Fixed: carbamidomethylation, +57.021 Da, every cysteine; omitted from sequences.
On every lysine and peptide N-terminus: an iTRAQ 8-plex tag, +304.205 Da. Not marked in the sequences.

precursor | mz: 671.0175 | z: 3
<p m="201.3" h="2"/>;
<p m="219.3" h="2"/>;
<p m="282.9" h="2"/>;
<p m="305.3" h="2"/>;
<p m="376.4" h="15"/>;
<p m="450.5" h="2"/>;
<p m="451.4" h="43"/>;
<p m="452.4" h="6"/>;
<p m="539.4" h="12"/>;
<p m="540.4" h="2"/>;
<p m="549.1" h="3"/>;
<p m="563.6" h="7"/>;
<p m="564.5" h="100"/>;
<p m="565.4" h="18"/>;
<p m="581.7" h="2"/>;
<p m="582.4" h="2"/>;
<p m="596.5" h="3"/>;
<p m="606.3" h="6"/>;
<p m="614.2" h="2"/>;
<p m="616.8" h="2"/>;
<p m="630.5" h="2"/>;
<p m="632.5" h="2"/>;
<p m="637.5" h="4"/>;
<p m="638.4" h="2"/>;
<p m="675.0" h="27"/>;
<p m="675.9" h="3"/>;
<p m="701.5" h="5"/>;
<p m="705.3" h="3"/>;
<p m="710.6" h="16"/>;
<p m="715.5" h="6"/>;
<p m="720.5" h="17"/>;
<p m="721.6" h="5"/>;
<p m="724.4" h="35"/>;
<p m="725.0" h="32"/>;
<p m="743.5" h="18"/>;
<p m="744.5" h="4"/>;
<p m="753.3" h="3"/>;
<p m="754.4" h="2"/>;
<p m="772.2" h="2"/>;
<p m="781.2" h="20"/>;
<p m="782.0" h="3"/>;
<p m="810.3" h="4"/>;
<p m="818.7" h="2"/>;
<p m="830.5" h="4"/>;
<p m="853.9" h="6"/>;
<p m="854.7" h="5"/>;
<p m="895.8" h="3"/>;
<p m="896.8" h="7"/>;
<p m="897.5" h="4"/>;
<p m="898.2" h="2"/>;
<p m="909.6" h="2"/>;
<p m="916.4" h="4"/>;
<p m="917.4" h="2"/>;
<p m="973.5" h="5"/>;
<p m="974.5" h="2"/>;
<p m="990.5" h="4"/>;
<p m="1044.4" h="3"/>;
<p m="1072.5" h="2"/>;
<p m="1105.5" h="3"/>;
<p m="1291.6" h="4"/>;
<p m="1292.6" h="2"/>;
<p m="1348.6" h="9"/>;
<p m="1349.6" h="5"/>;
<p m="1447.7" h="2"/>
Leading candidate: AYGFSCDGEGVLK [firm, 99%]
Mass error: -1.7 ppm
Explained intensity: 68%
Precursor neutral mass: 2010.031 Da
Residues whose order the peaks leave open: G8-E9
Fragment ions: 282.9: y2²⁺ | 376.4: b1 | 451.4: y1 | 452.4: y1 M+1 | 539.4: b2 | 540.4: b2 M+1 | 564.5: y2 | 565.4: y2 M+1 | 596.5: b3 | 675.0: b10²⁺ | 720.5: y4 | 721.6: y4 M+1 | 724.4: b11²⁺ | 743.5: b4 | 744.5: b4 M+1 | 781.2: b12²⁺ | 830.5: b5 | 990.5: b6 | 1105.5: b7 | 1291.6: b9 | 1292.6: b9 M+1 | 1348.6: b10 | 1349.6: b10 M+1 | 1447.7: b11

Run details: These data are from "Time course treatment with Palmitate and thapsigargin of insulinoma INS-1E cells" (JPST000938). Material from Rattus rattus was analysed. Conditions of this sample: material: INS-1E insulinoma cells; strain: INS-1E. Digestion enzyme: trypsin. Which instrument and fragmentation? LTQ Orbitrap Velos and CID. Expect fragment mass errors of up to 0.5 m/z.